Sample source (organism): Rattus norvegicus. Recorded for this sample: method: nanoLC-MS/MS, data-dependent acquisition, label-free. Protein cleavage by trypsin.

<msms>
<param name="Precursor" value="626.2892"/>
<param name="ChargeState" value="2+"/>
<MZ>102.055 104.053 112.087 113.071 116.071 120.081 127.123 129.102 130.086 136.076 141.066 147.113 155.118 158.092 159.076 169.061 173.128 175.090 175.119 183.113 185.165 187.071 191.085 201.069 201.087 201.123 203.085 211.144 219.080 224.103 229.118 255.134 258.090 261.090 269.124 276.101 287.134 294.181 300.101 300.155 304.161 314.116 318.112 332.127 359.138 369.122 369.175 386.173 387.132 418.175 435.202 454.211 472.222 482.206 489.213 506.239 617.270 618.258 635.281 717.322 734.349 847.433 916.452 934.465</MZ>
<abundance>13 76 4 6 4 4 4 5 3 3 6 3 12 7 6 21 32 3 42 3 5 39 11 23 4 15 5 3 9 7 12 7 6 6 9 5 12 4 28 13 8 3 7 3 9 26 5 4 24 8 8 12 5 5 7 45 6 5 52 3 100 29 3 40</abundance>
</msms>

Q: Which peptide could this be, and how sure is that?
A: EGMSIVEAMER - 0.99

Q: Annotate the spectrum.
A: 102.06 -> a1, 104.05 -> immonium M, 112.09 -> immonium R-NH3, 158.09 -> y1-NH3, 159.08 -> a2, 169.06 -> b2-H2O, 173.13 -> int. SI-CO, 175.09 -> int. AM-CO, 175.12 -> y1, 183.11 -> int. SI-H2O, 187.07 -> b2, 191.09 -> int. MS-CO, 201.07 -> int. MS-H2O, 201.09 -> int. EA, 201.12 -> int. SI, 203.09 -> int. AM, 219.08 -> int. MS, 229.12 -> int. VE, 258.09 -> int. GMS-H2O, 261.09 -> int. ME, 276.10 -> int. GMS, 287.13 -> y2-NH3, 300.10 -> b3-H2O, 300.16 -> int. VEA, 304.16 -> y2, 314.12 -> int. EAM-H2O, 318.11 -> b3, 332.13 -> int. EAM, 387.13 -> b4-H2O, 418.18 -> y3-NH3, 435.20 -> y3, 489.21 -> y4-NH3, 506.24 -> y4, 617.27 -> y5-H2O, 618.26 -> y5-NH3, 635.28 -> y5, 717.32 -> y6-NH3, 734.35 -> y6, 847.43 -> y7, 916.45 -> y8-H2O, 934.47 -> y8